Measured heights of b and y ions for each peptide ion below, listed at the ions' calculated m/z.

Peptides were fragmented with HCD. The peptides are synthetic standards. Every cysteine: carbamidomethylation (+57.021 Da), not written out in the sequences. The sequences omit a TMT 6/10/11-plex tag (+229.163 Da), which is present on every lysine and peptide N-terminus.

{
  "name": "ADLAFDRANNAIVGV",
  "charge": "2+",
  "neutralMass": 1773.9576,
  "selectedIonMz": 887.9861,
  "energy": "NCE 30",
  "ms2": [[175.1077,3,"y2"],[274.1761,5,"y3"],[301.2073,8,"b1"],[387.2602,1,"y4"],[416.2343,36,"b2"],[509.7796,3,"b7^2+"],[529.3184,7,"b3"],[600.3555,7,"b4"],[602.3196,3,"b9^2+"],[659.3411,8,"b10^2+"],[694.8596,45,"b11^2+"],[747.4238,4,"b5"],[751.4017,100,"b12^2+"],[800.9359,90,"b13^2+"],[829.4466,28,"b14^2+"],[862.4508,18,"b6"],[913.5214,17,"y9"],[1028.5483,2,"y10"],[1175.6167,3,"y11"],[1246.6538,5,"y12"],[1317.6749,1,"b10"],[1359.7379,13,"y13"],[1388.7120,2,"b11"],[1474.7649,4,"y14"],[1501.7960,3,"b12"]]
}

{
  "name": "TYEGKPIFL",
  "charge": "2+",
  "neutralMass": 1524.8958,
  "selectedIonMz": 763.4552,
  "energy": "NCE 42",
  "ms2": [[132.1019,2,"y1"],[279.1703,26,"y2"],[331.2179,100,"b1"],[489.3072,17,"y4"],[494.2812,45,"b2"],[519.3052,91,"b5^2+"],[567.8316,28,"b6^2+"],[623.3238,76,"b3"],[624.3737,31,"b7^2+"],[680.3453,54,"b4"],[697.9078,7,"b8^2+"],[846.5651,6,"y5"],[903.5865,12,"y6"],[1032.6292,5,"y7"],[1037.6031,6,"b5"],[1195.6924,6,"y8"]]
}

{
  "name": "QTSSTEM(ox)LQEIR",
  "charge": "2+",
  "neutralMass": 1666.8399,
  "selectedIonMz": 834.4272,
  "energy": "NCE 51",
  "ms2": [[175.1190,100,"y1"],[288.2030,68,"y2"],[358.2288,64,"b1"],[417.2456,7,"y3"],[459.2765,33,"b2"],[545.3042,8,"y4"],[546.3085,31,"b3"],[633.3405,28,"b4"],[658.3882,9,"y5"],[734.3882,24,"b5"],[863.4308,31,"b6"]]
}

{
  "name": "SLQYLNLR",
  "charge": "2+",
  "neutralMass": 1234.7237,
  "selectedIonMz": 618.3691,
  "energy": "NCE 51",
  "ms2": [[175.1190,61,"y1"],[288.2030,12,"y2"],[317.2022,62,"b1"],[402.2459,4,"y3"],[430.2863,67,"b2"],[515.3300,5,"y4"],[558.3448,100,"b3"],[678.3933,4,"y5"],[721.4082,18,"b4"],[834.4922,2,"b5"],[919.5359,1,"y7"],[948.5352,1,"b6"]]
}

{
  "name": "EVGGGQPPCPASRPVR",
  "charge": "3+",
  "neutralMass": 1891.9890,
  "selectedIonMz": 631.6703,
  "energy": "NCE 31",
  "ms2": [[175.1190,35,"y1"],[264.1743,2,"y4^2+"],[359.2128,22,"b1"],[371.2401,15,"y3"],[391.7352,11,"y7^2+"],[458.2812,12,"b2"],[471.7505,2,"y8^2+"],[515.3027,6,"b3"],[520.2769,4,"y9^2+"],[568.8033,58,"y10^2+"],[572.3242,8,"b4"],[629.3456,13,"b5"],[661.3433,3,"y12^2+"],[689.8541,4,"y13^2+"],[718.3648,24,"y14^2+"],[757.4042,100,"b6"],[761.8853,15,"b13^2+"],[767.8990,33,"y15^2+"],[782.4631,11,"y7"],[810.4117,3,"b14^2+"],[859.9459,39,"b15^2+"],[1039.5465,10,"y9"],[1111.5404,5,"b9"],[1136.5994,5,"y10"]]
}

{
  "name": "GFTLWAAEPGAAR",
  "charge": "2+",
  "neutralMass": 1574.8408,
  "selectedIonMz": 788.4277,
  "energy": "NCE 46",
  "ms2": [[175.1190,70,"y1"],[246.1561,8,"y2"],[287.1917,52,"b1"],[317.1932,7,"y3"],[374.2146,4,"y4"],[434.2601,48,"b2"],[471.2674,100,"y5"],[535.3077,74,"b3"],[600.3100,3,"y6"],[648.3918,68,"b4"],[671.3471,5,"y7"],[742.3842,8,"y8"],[834.4711,26,"b5"],[905.5082,17,"b6"],[928.4636,7,"y9"],[976.5453,5,"b7"],[1041.5476,3,"y10"]]
}

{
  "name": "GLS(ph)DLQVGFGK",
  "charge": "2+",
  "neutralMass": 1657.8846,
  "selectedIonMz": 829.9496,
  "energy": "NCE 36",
  "ms2": [[287.1917,31,"b1"],[376.2757,66,"y1"],[400.2757,40,"b2"],[433.2972,52,"y2"],[580.3656,21,"y3"],[637.3871,100,"y4"],[682.3010,18,"b4"],[736.4555,64,"y5"],[795.3851,6,"b5"],[864.5141,20,"y6"],[923.4437,20,"b6"],[977.5981,66,"y7"],[1092.6251,18,"y8"]]
}

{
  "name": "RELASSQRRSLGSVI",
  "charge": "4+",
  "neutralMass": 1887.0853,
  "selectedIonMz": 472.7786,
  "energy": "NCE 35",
  "ms2": [[132.1019,92,"y1"],[193.6393,17,"b1^2+"],[231.1703,17,"y2"],[258.1606,25,"b2^2+"],[393.7372,8,"b5^2+"],[524.3040,17,"b12^3+"],[553.3147,100,"b13^3+"],[586.3375,33,"b14^3+"],[595.3360,25,"y11^2+"],[630.8546,42,"y12^2+"],[687.3966,17,"y13^2+"],[751.9179,8,"y14^2+"]]
}

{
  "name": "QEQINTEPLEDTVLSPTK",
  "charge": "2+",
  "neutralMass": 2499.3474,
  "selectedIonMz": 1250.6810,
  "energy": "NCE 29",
  "ms2": [[358.2288,17,"b1"],[376.2757,31,"y1"],[477.3234,4,"y2"],[487.2714,22,"b2"],[574.3762,99,"y3"],[615.3300,33,"b3"],[661.4082,74,"y4"],[728.4140,40,"b4"],[774.4922,34,"y5"],[842.4570,24,"b5"],[873.5607,10,"y6"],[943.5046,19,"b6"],[974.6083,37,"y7"],[1072.5472,100,"b7"],[1089.6353,13,"y8"],[1218.6779,15,"y9"],[1282.6841,9,"b9"],[1411.7267,15,"b10"],[1428.8147,80,"y11"],[1526.7535,27,"b11"],[1557.8573,13,"y12"],[1627.8013,4,"b12"],[1658.9050,10,"y13"],[1726.8696,14,"b13"],[1772.9479,14,"y14"],[1839.9537,25,"b14"],[1886.0320,4,"y15"],[1926.9857,21,"b15"]]
}